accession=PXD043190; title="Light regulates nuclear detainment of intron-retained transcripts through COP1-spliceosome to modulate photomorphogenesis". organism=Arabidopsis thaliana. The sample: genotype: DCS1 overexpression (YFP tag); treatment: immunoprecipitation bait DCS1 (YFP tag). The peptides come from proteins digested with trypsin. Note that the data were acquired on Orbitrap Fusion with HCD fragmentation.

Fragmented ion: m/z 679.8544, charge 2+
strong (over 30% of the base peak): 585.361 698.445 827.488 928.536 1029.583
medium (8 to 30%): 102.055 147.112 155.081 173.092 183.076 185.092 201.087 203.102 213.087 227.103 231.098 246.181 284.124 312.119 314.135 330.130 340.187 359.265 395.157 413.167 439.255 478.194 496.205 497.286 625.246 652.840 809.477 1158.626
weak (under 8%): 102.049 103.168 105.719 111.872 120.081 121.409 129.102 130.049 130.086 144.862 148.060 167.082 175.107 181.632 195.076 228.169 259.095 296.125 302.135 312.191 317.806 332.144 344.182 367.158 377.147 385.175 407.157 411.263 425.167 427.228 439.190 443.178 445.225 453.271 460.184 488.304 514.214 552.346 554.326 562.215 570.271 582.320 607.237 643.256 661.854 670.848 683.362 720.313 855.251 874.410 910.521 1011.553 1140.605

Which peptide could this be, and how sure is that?
EAETTELPEIVK [99%]

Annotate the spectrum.
102.055 -> a1, 129.102 -> y1-18, 130.086 -> y1-17, 147.112 -> y1, 173.092 -> a2, 175.107 -> internal TT-28, 183.076 -> b2-18, 185.092 -> internal TT-18, 201.087 -> b2, 203.102 -> internal TT, 213.087 -> internal ET-18, 227.103 -> internal PE, 228.169 -> y2-18, 231.098 -> internal ET, 246.181 -> y2, 302.135 -> a3, 312.119 -> b3-18, 314.135 -> internal ETT-18, 330.130 -> b3, 332.144 -> internal ETT, 340.187 -> internal ELP, 344.182 -> internal TEL, 359.265 -> y3, 413.167 -> b4-18, 439.255 -> internal PEIV, 453.271 -> internal LPEI, 488.304 -> y4, 514.214 -> b5-18, 585.361 -> y5, 643.256 -> b6-18, 670.848 -> precursor-18(2+), 698.445 -> y6, 809.477 -> y7-18, 827.488 -> y7, 910.521 -> y8-18, 928.536 -> y8, 1029.583 -> y9, 1140.605 -> y10-18, 1158.626 -> y10

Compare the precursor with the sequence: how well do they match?
The calculated m/z comes out at 679.8561, for an error of -2.5 ppm.

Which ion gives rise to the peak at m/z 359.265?
The annotation at m/z 359.265 is y3, which stands for the last 3 residues (IVK), charge 1+.

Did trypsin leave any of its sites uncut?
No site was missed.

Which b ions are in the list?
b2 and b3.